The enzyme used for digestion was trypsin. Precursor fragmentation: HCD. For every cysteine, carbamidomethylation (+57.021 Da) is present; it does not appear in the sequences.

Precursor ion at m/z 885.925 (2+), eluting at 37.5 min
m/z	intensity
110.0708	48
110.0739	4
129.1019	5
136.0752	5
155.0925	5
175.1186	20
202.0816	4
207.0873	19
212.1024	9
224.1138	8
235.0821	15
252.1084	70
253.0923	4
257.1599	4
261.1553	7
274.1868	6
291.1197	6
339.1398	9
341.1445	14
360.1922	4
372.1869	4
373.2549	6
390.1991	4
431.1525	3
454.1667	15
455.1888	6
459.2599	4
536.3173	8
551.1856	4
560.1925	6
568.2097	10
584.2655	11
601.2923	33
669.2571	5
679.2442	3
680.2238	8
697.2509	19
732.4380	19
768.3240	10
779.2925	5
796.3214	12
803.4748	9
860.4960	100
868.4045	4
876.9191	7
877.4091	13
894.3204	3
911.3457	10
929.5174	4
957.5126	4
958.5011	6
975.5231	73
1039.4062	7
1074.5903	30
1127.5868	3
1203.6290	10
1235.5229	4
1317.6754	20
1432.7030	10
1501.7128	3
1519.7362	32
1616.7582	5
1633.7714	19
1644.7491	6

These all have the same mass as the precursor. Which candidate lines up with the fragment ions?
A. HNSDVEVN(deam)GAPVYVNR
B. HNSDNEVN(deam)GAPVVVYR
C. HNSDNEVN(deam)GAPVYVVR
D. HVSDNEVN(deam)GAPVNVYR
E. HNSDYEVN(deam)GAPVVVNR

The answer is HNSDNEVN(deam)GAPVYVVR, option C. Ion types: b and y; matched: 8 for A, 21 for B, 23 for C, 2 for D and 8 for E.

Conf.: 99%
Peak identities: 175.1186 y1 | 274.1868 y2 | 373.2549 y3 | 536.3173 y4 | 732.4380 y6 | 803.4748 y7 | 860.4960 y8 | 975.5231 y9 | 1074.5903 y10 | 1203.6290 y11 | 1317.6754 y12 | 1432.7030 y13 | 1519.7362 y14 | 1633.7714 y15 | 252.1084 b2 | 339.1398 b3 | 454.1667 b4 | 568.2097 b5 | 697.2509 b6 | 796.3214 b7 | 911.3457 b8 | 1039.4062 b10 | 1235.5229 b12 | 257.1599 y2-NH3 | 958.5011 y9-NH3 | 1501.7128 y14-H2O | 1616.7582 y15-NH3 | 235.0821 b2-NH3 | 551.1856 b5-NH3 | 679.2442 b6-H2O | 680.2238 b6-NH3 | 779.2925 b7-NH3 | 894.3204 b8-NH3 | 224.1138 a2 | 669.2571 a6 | 768.3240 a7 | 876.9191 precursor-H2O^2 | 877.4091 precursor-NH3^2 | 202.0816 int. NS | 341.1445 int. N(deam)GAP | 360.1922 int. PVY | 431.1525 int. NSDN | 459.2599 int. PVYV | 110.0708 immonium H | 136.0752 immonium Y